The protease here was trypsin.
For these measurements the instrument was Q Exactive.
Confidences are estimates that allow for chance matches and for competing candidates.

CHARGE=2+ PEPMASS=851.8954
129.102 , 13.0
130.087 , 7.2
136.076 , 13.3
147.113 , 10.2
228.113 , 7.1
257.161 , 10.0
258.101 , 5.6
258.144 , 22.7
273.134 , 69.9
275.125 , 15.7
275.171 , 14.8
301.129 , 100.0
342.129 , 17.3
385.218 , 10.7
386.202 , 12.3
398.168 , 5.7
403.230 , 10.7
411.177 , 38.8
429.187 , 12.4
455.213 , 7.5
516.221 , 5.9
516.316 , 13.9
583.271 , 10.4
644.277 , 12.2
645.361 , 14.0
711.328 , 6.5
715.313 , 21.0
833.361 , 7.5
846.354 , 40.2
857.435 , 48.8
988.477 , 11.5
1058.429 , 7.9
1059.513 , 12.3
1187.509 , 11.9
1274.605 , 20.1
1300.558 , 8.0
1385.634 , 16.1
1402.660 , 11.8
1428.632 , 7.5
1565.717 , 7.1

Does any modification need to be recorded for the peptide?
No.

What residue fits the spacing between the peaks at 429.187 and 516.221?
The gap comes to 87.034. The residue that fits is serine (S), residue mass 87.032.

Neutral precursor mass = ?
Subtract 1.00728 from the m/z and multiply the result by 2: 1701.776 Da.

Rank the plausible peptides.
1. HYQSGAAMPDELQQK, confident

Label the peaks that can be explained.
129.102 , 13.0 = y1-H2O
130.087 , 7.2 = y1-NH3
136.076 , 13.3 = imm Y
147.113 , 10.2 = y1
228.113 , 7.1 = n/a
257.161 , 10.0 = y2-H2O
258.101 , 5.6 = n/a
258.144 , 22.7 = y2-NH3
273.134 , 69.9 = a2
275.125 , 15.7 = n/a
275.171 , 14.8 = y2
301.129 , 100.0 = b2
342.129 , 17.3 = int(PDE)
385.218 , 10.7 = y3-H2O
386.202 , 12.3 = y3-NH3
398.168 , 5.7 = n/a
403.230 , 10.7 = y3
411.177 , 38.8 = b3-H2O
429.187 , 12.4 = b3
455.213 , 7.5 = int(PDEL)
516.221 , 5.9 = b4
516.316 , 13.9 = y4
583.271 , 10.4 = int(PDELQ)
644.277 , 12.2 = b6
645.361 , 14.0 = y5
711.328 , 6.5 = int(PDELQQ)
715.313 , 21.0 = b7
833.361 , 7.5 = n/a
846.354 , 40.2 = b8
857.435 , 48.8 = y7
988.477 , 11.5 = y8
1058.429 , 7.9 = b10
1059.513 , 12.3 = y9
1187.509 , 11.9 = n/a
1274.605 , 20.1 = y12
1300.558 , 8.0 = b12
1385.634 , 16.1 = y13-NH3
1402.660 , 11.8 = y13
1428.632 , 7.5 = b13
1565.717 , 7.1 = y14

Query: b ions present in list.
b2, b3, b4, b6, b7, b8, b10, b12 and b13.